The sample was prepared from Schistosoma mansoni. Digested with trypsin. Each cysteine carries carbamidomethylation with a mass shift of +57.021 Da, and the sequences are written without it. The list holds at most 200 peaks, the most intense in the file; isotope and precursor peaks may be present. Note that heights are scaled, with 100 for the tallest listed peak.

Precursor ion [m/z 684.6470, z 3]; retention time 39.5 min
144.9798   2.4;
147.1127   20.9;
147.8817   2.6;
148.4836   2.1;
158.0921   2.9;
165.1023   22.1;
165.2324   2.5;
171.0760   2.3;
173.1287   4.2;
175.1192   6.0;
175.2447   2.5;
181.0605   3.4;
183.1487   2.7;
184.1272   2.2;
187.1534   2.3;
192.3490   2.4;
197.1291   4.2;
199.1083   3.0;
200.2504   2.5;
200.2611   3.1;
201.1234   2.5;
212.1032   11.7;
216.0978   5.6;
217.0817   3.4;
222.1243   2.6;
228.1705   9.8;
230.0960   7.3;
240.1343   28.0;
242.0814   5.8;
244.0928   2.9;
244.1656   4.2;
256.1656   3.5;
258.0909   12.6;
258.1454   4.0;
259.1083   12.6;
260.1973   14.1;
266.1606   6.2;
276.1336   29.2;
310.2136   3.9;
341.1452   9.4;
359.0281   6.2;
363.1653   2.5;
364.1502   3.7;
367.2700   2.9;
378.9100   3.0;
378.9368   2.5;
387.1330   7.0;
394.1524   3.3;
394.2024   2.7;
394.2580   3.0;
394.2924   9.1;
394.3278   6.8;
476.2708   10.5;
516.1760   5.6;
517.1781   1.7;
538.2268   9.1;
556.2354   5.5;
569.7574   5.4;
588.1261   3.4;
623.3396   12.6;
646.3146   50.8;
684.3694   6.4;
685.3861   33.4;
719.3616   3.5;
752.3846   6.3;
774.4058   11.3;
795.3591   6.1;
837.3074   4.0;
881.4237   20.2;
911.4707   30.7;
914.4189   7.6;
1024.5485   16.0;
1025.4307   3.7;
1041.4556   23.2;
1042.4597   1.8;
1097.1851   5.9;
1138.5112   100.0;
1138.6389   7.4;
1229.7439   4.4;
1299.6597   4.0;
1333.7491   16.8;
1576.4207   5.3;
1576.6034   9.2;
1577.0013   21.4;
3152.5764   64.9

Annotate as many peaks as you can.
147.1127 = y1, 240.1343 = b2-H2O, 258.1454 = b2, 260.1973 = y2, 341.1452 = PNE internal, 364.1502 = EFS internal, 387.1330 = PCE internal, 476.2708 = y4, 516.1760 = PCEE internal, 517.1781 = PCEE internal 13C, 556.2354 = PNENT internal, 569.7574 = y9^2+, 623.3396 = y5, 752.3846 = y6, 795.3591 = b7-H2O, 881.4237 = y7, 914.4189 = b8, 1041.4556 = y8, 1042.4597 = y8 13C, 1138.5112 = y9

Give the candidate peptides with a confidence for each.
EKPNENTTPCEEFSELK (prob. 0.99)

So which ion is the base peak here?
That peak, m/z 1138.5112, is y9: the last 9 residues (PCEEFSELK), charge 1+.

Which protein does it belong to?
DUF2013 domain-containing protein (A0A3Q0KL88), residues 98 to 114.

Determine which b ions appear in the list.
b2 and b8.

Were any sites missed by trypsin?
No.